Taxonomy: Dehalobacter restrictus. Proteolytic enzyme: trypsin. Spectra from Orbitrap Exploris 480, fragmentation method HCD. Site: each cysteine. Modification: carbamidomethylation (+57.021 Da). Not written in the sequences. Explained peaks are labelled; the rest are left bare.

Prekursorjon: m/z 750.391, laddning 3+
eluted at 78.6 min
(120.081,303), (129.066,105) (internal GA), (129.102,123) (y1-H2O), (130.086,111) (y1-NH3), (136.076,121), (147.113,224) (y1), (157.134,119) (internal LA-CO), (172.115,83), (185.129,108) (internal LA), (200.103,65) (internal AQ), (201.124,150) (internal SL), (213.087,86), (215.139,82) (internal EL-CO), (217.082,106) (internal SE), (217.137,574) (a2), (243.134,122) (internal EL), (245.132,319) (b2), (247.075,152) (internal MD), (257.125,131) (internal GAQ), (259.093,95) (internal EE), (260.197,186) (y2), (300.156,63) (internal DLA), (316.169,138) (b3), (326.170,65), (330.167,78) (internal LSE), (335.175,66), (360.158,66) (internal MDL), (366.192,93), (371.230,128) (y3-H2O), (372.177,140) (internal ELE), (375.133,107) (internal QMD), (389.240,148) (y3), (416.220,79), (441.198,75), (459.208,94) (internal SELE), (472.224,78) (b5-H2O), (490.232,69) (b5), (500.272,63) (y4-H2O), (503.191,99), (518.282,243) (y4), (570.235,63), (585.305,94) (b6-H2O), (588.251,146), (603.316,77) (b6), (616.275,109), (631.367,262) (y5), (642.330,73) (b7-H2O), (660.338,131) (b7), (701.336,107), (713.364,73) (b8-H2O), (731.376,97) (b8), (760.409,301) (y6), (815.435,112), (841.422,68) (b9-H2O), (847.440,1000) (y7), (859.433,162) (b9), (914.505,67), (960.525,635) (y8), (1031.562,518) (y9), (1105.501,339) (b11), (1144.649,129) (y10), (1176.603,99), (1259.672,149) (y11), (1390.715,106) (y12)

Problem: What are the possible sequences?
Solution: MLASSLGAQMDLALSELEELK [0.90]

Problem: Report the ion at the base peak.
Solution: The peak at m/z 847.440 comes from y7, that is, the last 7 residues (SELEELK), charge 1+.

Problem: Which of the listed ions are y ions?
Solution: y1, y2, y3, y4, y5, y6, y7, y8, y9, y10, y11 and y12.